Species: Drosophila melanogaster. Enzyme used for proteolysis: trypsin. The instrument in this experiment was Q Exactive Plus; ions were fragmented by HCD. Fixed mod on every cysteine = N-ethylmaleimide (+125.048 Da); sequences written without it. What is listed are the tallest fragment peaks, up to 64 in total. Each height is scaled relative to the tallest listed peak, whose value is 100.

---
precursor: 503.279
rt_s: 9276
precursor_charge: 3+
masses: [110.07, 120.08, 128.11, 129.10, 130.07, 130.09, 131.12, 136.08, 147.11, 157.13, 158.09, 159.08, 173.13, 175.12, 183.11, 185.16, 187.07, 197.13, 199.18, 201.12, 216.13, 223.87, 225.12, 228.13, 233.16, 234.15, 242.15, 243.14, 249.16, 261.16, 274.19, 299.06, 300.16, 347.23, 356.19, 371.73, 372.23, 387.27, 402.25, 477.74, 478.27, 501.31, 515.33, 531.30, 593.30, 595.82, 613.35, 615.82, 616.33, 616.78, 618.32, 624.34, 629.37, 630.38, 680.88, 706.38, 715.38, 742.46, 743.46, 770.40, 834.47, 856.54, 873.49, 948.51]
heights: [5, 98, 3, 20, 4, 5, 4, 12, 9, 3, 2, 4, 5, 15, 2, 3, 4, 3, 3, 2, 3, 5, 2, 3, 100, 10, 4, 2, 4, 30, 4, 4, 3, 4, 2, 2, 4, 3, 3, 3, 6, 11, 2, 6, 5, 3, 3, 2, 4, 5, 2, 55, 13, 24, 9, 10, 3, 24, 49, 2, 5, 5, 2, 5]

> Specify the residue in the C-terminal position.
Residue: lysine (K).

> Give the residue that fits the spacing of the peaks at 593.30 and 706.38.
Gap: 113.08 | Match: leucine or isoleucine (L/I) | Residue mass: 113.08

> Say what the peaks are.
120.08 is imm F | 129.10 is y1-H2O | 130.09 is y1-NH3 | 147.11 is y1 | 159.08 is int. GE-CO | 173.13 is int. LS-CO | 183.11 is int. LS-H2O | 187.07 is int. GE | 201.12 is int. LS | 216.13 is y2-H2O | 228.13 is int. LN | 233.16 is a2 | 234.15 is y2 | 243.14 is int. NK | 261.16 is b2 | 300.16 is int. IGE | 347.23 is y3 | 478.27 is y4 | 531.30 is y9^2 | 593.30 is y5 | 595.82 is y10^2 | 615.82 is y11-NH3^2 | 624.34 is y11^2 | 680.88 is y12^2 | 706.38 is y6 | 834.47 is y7 | 948.51 is y8

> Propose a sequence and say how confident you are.
FIGELNKLDMLSK
Conf.: confident, 99%
Other candidates: none
Likely co-fragmented peptide: FLLQNIVR [z=2] - 175.12 is y1 | 274.19 is y2 | 387.27 is y3 | 501.31 is y4 | 629.37 is y5 | 742.46 is y6